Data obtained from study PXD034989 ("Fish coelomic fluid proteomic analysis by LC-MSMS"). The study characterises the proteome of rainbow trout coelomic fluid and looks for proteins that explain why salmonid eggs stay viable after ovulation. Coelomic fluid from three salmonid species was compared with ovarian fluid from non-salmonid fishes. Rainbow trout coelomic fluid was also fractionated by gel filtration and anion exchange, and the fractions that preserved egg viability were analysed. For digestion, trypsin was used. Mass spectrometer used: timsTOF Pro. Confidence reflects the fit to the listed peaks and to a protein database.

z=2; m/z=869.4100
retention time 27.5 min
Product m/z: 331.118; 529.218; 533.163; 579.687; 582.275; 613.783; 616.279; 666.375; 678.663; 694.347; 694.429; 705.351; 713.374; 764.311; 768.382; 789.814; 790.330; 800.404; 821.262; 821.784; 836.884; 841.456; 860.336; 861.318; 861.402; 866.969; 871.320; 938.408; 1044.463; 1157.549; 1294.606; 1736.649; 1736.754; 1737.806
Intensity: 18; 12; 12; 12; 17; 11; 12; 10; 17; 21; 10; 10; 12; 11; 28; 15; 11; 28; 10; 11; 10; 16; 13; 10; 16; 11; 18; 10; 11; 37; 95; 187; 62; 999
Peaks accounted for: [(713.374, "y8+"), (800.404, "y9+"), (1044.463, "y11+"), (1157.549, "y12+"), (1294.606, "y13+"), (768.382, "y15++"), (331.118, "b3+"), (694.347, "b6+"), (938.408, "b8+"), (1737.806, "precursor+")]
Leading candidate: SDQIHLDESPAGAGGQR 0.90
Modifications: none | Share of listed intensity explained: 71% | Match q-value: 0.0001 | Order not shown by the fragments: S1-D2, D7-E8, P10-R17